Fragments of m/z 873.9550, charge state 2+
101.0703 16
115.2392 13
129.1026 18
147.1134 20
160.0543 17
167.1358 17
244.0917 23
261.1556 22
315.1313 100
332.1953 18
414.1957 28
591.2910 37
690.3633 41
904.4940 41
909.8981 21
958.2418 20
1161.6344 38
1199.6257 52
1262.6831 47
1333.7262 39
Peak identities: 147.11 y1+, 261.16 y2+, 332.20 y3+, 591.29 y5+, 690.36 y6+, 904.49 y8+, 1161.63 y11+, 1262.68 y12+, 1333.73 y13+, 315.13 b3+, 414.20 b4+, 129.10 y1-H2O+, 244.09 internal DQ, 101.07 imm(Q)
Candidate: ADQVATGTVTIVC[Carbamidomethyl]VANK (confident)
Mods: carbamidomethylation on C13
Matched intensity: 78%
Cleavages seen: 10 of 16
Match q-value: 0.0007

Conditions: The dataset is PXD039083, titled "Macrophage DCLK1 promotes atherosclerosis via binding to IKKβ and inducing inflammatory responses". Sample source (organism): Homo sapiens. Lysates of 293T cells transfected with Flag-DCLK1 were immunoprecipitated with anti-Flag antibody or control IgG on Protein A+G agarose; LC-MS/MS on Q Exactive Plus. Sample details: strain: HEK293T; material: cell lysate immunoprecipitate; genotype: Flag-DCLK1 overexpression; extract: co-immunoprecipitation. Digestion was done with trypsin. Fragmentation was carried out by HCD, with Q Exactive Plus as the instrument.